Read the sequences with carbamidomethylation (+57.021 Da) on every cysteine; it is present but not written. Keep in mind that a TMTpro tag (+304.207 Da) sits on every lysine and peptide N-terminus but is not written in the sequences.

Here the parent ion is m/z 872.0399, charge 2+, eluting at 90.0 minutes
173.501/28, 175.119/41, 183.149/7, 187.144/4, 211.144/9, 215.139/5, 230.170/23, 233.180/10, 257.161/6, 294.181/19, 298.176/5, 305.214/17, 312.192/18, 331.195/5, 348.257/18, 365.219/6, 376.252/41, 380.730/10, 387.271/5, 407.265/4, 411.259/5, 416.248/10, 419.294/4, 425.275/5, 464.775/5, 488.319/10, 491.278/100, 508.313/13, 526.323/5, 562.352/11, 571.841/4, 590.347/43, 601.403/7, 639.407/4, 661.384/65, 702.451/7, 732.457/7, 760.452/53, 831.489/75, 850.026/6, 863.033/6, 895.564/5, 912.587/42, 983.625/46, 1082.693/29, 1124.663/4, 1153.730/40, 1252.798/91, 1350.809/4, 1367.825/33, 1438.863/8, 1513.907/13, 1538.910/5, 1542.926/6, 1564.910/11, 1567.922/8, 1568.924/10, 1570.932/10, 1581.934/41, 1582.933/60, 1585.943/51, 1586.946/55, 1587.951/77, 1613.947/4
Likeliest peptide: ADVAVAPLTITLVR
How sure: very strong, 99%
Not ruled out: none in contention
Error: +1.5 ppm
Taxon: Rattus norvegicus
Precursor neutral mass: 1742.065 Da
Order not fixed by the main ion series: P7-L8, L12-V13
Marked peaks:
173.501/28 = ?, 175.119/41 = y1, 183.149/7 = internal PL-CO, 187.144/4 = internal LT-CO, 211.144/9 = internal PL, 215.139/5 = internal LT, 230.170/23 = ?, 233.180/10 = ?, 257.161/6 = y2-NH3, 294.181/19 = internal PLT-H2O, 298.176/5 = ?, 305.214/17 = cleaved tag, 312.192/18 = internal PLT, 331.195/5 = ?, 348.257/18 = a1, 365.219/6 = ?, 376.252/41 = b1, 380.730/10 = ?, 387.271/5 = y3, 407.265/4 = ?, 411.259/5 = ?, 416.248/10 = ?, 419.294/4 = ?, 425.275/5 = internal PLTI, 464.775/5 = ?, 488.319/10 = y4, 491.278/100 = b2, 508.313/13 = ?, 526.323/5 = internal PLTIT, 562.352/11 = a3, 571.841/4 = ?, 590.347/43 = b3, 601.403/7 = y5, 639.407/4 = internal PLTITL, 661.384/65 = b4, 702.451/7 = y6, 732.457/7 = a5, 760.452/53 = b5, 831.489/75 = b6, 850.026/6 = ?, 863.033/6 = precursor-H2O^2, 895.564/5 = y8-NH3, 912.587/42 = y8, 983.625/46 = y9, 1082.693/29 = y10, 1124.663/4 = b9-H2O, 1153.730/40 = y11, 1252.798/91 = y12, 1350.809/4 = y13-NH3, 1367.825/33 = y13, 1438.863/8 = ?, 1513.907/13 = ?, 1538.910/5 = ?, 1542.926/6 = ?, 1564.910/11 = ?, 1567.922/8 = ?, 1568.924/10 = ?, 1570.932/10 = ?, 1581.934/41 = ?, 1582.933/60 = ?, 1585.943/51 = ?, 1586.946/55 = ?, 1587.951/77 = ?, 1613.947/4 = ?

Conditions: The sample originates from Rattus norvegicus. Experimental condition: material: whole brain. Proteins were proteolysed with trypsin. Tandem mass spectra were obtained on Orbitrap Fusion by means of HCD fragmentation.